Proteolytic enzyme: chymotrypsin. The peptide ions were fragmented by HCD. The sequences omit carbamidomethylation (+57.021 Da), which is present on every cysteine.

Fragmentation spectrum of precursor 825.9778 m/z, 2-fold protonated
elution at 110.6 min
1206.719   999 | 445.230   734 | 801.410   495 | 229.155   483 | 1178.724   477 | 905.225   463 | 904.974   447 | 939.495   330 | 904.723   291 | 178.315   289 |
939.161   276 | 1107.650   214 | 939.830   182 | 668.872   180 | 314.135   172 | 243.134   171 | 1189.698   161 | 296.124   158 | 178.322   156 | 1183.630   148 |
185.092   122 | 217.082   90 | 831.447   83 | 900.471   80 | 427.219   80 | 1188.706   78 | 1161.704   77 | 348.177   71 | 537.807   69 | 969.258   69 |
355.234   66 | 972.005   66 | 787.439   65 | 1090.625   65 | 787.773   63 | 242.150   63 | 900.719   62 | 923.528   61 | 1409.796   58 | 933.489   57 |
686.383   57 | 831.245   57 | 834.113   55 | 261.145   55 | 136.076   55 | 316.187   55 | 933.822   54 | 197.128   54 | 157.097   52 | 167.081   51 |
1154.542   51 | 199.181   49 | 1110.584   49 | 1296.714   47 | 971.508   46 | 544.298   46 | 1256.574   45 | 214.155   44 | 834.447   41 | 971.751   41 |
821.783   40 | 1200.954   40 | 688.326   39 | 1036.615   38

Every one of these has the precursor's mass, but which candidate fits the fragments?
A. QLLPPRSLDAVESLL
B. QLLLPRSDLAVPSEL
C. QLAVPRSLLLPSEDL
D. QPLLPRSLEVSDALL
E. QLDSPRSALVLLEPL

B; QLLLPRSDLAVPSEL. The matched b and y ions number 4 for A, 13 for B, 2 for C, 0 for D and 3 for E.

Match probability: 99%
Peaks accounted for: b11 = 1206.72 | y4 = 445.23 | a11 = 1178.72 | b10 = 1107.65 | internal PSE = 314.14 | y2-18 = 243.13 | b11-17 = 1189.70 | internal PSE-18 = 296.12 | y11 = 1183.63 | y4-18 = 427.22 | b11-18 = 1188.71 | y3 = 348.18 | b3 = 355.23 | b10-17 = 1090.63 | b2 = 242.15 | b8 = 923.53 | y13 = 1409.80 | y2 = 261.15 | y12 = 1296.71 | y5 = 544.30 | a2 = 214.16 | b9 = 1036.62